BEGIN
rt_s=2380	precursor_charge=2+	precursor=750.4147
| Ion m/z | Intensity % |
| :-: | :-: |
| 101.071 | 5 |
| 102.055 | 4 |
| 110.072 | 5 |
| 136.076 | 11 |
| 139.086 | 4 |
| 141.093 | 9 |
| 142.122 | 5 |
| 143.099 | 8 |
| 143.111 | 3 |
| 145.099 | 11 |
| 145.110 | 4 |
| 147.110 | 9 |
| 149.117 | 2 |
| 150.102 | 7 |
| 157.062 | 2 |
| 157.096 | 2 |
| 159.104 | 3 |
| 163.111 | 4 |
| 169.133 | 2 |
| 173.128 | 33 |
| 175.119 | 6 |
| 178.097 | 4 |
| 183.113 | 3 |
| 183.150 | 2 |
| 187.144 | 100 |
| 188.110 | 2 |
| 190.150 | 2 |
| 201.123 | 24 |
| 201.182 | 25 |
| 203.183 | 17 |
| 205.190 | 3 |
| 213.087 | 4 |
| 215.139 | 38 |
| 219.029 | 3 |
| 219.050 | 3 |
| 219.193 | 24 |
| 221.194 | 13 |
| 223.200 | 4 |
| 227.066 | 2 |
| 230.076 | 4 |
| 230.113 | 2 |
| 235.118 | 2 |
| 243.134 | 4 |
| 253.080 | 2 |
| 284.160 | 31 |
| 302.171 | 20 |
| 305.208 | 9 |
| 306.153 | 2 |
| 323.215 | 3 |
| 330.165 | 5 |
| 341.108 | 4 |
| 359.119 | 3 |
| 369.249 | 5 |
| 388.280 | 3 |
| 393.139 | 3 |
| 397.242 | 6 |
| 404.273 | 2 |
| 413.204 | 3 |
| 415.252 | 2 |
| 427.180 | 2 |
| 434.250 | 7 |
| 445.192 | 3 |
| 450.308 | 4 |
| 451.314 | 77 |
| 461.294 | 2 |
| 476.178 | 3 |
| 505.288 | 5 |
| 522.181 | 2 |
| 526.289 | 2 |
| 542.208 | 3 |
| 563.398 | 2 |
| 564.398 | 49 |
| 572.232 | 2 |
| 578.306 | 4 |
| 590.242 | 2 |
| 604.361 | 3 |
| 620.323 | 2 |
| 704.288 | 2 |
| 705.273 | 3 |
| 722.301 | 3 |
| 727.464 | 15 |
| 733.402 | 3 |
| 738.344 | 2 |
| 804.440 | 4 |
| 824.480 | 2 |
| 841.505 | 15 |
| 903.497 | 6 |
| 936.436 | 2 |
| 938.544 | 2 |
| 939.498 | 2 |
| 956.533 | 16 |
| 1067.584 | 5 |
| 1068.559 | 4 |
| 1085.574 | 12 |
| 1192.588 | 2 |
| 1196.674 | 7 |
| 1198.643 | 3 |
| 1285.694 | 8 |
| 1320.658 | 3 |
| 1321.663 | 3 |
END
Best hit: TISLEDNYLK[+304.2054]
Conf.: 99%
Also possible: none found
Modifications: an iTRAQ 8-plex tag on K10
Theoretical neutral mass: 1498.8186 Da
Explained intensity: 62%
Bond coverage: 8 of 9
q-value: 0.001
Neutral mass: 1498.815 Da
Interpreted peaks: 187.144 -> a_2; 451.314 -> y_1; 564.398 -> y_2; 215.139 -> b_2; 173.128 -> int. IS-CO; 284.160 -> b_3-H2O; 201.123 -> int. IS; 302.171 -> b_3; 956.533 -> y_5; 841.505 -> y_4; 727.464 -> y_3; 1085.574 -> y_6; 136.076 -> imm. Y; 1285.694 -> y_8; 397.242 -> b_4-H2O; 330.165 -> int. SLE; 1067.584 -> y_6-H2O; 341.108 -> int. EDN-H2O; 230.076 -> int. DN; 243.134 -> int. LE; 102.055 -> imm. E; 1068.559 -> y_6-NH3; 1198.643 -> y_7; 445.192 -> int. SLED; 359.119 -> int. EDN; 393.139 -> int. DNY; 183.113 -> int. IS-H2O; 526.289 -> b_5-H2O; 522.181 -> int. EDNY; 824.480 -> y_4-NH3; 939.498 -> y_5-NH3; 415.252 -> b_4; 936.436 -> b_8

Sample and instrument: Sample from Penaeus vannamei. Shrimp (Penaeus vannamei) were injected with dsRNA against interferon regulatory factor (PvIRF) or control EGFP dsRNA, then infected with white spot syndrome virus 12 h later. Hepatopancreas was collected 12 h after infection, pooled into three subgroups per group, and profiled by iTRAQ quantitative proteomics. The sample: material: hepatopancreas; treatment: white spot syndrome virus infection; time: 12 h post infection. The proteins were cleaved with trypsin. The mass spectrometer was Q Exactive HF.